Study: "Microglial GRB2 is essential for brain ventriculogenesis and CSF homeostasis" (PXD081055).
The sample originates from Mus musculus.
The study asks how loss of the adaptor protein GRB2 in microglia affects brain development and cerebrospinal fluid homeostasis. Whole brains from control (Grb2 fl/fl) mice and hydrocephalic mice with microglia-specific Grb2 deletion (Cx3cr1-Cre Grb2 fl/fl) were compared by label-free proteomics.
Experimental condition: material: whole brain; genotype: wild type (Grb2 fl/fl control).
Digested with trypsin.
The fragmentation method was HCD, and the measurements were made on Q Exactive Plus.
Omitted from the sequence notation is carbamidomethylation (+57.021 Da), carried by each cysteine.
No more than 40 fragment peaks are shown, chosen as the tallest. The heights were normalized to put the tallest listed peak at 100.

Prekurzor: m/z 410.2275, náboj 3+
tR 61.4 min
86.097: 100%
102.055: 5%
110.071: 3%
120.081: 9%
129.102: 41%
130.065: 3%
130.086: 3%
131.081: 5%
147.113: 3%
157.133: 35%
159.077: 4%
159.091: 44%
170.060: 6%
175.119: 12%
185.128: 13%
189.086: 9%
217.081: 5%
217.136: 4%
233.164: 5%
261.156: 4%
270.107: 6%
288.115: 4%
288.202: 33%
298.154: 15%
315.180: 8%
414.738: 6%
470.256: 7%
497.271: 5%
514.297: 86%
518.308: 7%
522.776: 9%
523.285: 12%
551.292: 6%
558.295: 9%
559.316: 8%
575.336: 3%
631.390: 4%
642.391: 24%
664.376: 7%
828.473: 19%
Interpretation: LASEWKPEIR
Confidence in the match: confident
Modified residues: none
Chemical formula: C56H89N15O16
Monoisotopic mass: 1227.6612 Da
Precursor mass error: -0.4 ppm
Explained intensity: 74%
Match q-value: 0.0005
Organism: Mus musculus
Assigned peaks: immonium L/I = 86.10 | y4 = 514.30 | immonium W = 159.09 | a2 = 157.13 | y2 = 288.20 | y5 = 642.39 | y6 = 828.47 | b2 = 185.13 | y1 = 175.12 | y9^2 = 558.30 | y8^2 = 522.78 | internal SE-CO = 189.09 | internal WK = 315.18 | y7-H2O^2 = 470.26 | y6^2 = 414.74 | internal SE = 217.08 | immonium E = 102.06 | y4-NH3 = 497.27 | internal AS-CO = 131.08 | internal AS = 159.08